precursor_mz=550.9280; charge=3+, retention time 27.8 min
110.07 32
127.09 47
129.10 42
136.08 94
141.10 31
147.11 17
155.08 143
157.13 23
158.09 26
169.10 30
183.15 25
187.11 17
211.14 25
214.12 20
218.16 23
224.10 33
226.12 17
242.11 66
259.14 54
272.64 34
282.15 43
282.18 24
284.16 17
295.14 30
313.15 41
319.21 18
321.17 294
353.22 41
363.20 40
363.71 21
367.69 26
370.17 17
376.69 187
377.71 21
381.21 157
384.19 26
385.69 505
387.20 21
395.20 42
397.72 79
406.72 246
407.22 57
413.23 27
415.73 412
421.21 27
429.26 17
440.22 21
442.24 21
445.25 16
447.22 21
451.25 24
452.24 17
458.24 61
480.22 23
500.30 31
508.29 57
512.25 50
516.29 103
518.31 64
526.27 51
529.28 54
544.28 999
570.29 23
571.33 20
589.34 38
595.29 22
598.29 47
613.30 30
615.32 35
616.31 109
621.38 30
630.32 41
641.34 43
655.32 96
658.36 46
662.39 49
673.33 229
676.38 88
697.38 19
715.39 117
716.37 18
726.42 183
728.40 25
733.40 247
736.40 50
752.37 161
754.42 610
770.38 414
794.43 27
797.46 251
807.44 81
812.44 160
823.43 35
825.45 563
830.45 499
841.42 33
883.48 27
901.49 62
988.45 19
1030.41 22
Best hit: HDNLSSSSSDIIYGR, probable
Modified residues: none
Molecular formula: C68H107N21O27
Precursor error: -1.4 ppm
Share of listed intensity explained: 5%
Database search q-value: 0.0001
Source protein: Protein CCC1 (CCC1, P47818)
Residues: 45-59
Observed mass: 1649.762 Da
Peak annotations: 395.20 -> y3 | 508.29 -> y4 | 621.38 -> y5 | 736.40 -> y6 | 823.43 -> y7 | 480.22 -> b4 | 1030.41 -> b10 | 158.09 -> y1-NH3 | 447.22 -> y8-NH3²⁺ | 110.07 -> Imm-H | 136.08 -> Imm-Y

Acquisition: Sample source (organism): Saccharomyces cerevisiae. Experimental condition: material: mitochondria; method: Orbitrap Exploris 480, DDA positive mode. The peptides come from proteins digested with trypsin.